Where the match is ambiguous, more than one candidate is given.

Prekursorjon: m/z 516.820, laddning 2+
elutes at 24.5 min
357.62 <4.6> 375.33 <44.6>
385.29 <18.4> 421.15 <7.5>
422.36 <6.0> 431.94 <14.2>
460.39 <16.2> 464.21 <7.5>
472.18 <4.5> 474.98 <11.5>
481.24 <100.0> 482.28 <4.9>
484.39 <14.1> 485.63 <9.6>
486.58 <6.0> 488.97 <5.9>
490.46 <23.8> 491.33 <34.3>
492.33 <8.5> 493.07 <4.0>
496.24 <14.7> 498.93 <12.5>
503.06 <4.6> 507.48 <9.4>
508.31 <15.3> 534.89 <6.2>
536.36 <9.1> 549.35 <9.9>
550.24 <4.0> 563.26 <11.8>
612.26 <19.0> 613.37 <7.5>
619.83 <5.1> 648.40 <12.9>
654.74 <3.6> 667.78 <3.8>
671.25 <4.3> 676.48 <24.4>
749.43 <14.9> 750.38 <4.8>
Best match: LGIHQVPIR
Confidence: 99%
Monoisotopic mass: 1031.6240 Da
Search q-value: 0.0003
Residues whose order the peaks leave open: P7-R9
Labelled peaks: 375.33 y6²⁺, 385.29 y3, 431.94 y7²⁺, 460.39 y8²⁺, 484.39 y4, 549.35 b5, 550.24 b5+i, 612.26 y5, 613.37 y5+i, 648.40 b6, 749.43 y6, 750.38 y6+i

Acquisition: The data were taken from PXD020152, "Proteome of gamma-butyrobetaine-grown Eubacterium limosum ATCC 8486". The sample was taken from Eubacterium limosum. Sample conditions: strain: ATCC 8486; genome: CP019962.1; material: cells; treatment: gamma-butyrobetaine as growth substrate; dose: 50 mM; medium: defined anaerobic low salt medium. Proteolytic enzyme: trypsin. Which instrument? Orbitrap Fusion. Fragments were measured at unit resolution, so match them within 0.5 m/z.